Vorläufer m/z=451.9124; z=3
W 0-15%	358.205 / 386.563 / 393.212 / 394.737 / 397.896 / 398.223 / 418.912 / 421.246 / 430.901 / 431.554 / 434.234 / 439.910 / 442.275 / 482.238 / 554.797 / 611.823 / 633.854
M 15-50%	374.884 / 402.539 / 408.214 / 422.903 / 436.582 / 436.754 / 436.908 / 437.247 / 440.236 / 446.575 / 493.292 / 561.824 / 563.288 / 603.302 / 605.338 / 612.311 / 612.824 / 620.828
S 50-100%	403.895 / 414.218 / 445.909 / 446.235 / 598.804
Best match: SGSHLAAREKANL
Confidence: 99%
Theoretical neutral mass: 1352.7161 Da; Mass error: -0.5 ppm; Matched intensity: 46%; Bond coverage: 7 of 12; Protein match: Catalase (CAT, P04040); Species: Homo sapiens; Measured neutral mass: 1352.715 Da
Peak identities:
- 374.884: y10³⁺
- 403.895: y11³⁺
- 422.903: y12³⁺
- 436.754: y8²⁺
- 445.909: precursor-H2O³⁺
- 446.235: precursor-NH3³⁺
- 482.238: b5
- 493.292: y9²⁺
- 554.797: b11²⁺
- 561.824: y10²⁺
- 603.302: b12-NH3²⁺
- 605.338: y11²⁺
- 611.823: b12²⁺
- 633.854: y12²⁺

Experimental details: Origin (species): Homo sapiens. Sample conditions: material: peripheral blood mononuclear cells; clinical group: acute myeloid leukemia; extract: HLA-bound peptides (immunoprecipitation). Measurement was carried out with no protease digestion. The technique used to fragment the peptides was CID.